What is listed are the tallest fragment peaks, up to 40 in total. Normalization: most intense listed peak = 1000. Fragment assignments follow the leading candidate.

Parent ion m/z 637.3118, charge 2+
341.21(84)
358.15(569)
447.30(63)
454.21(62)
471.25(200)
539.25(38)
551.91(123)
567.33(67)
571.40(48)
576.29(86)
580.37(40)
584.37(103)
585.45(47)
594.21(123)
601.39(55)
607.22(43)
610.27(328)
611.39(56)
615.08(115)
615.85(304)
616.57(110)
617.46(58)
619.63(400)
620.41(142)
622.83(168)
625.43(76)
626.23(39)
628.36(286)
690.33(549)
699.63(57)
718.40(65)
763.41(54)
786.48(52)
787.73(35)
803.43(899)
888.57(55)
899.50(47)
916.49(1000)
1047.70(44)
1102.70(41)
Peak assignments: [(447.30, "y4"), (576.29, "y5"), (690.33, "y6"), (803.43, "y7"), (916.49, "y8"), (1102.70, "y9"), (551.91, "y9^2"), (580.37, "y10^2"), (358.15, "b3"), (471.25, "b4"), (584.37, "b5"), (786.48, "y7-17"), (899.50, "y8-17"), (571.40, "y10-18^2"), (341.21, "b3-17"), (454.21, "b4-17"), (567.33, "b5-17"), (628.36, "prec-18^2"), (585.45, "b5 iso1")]
Rank 1: NGWILNENGEK
Probability correct: 99%
PTMs: none
Elemental formula: C55H84N16O19
Precursor error: -0.6 ppm
Share of listed intensity explained: 65%
Bond coverage: 7 of 10
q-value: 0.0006
Residues the ladder does not order: N8-K11

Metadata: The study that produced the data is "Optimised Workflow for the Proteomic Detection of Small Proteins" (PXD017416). Material from Bacillus subtilis subsp. subtilis str. 168 was analysed. The sample: strain: 168 trp+; material: cells; extract: Lys-C digest; method: LTQ Orbitrap Elite, CID. Acquired with CID fragmentation. Low-resolution MS/MS; allow 0.5 m/z on fragment masses.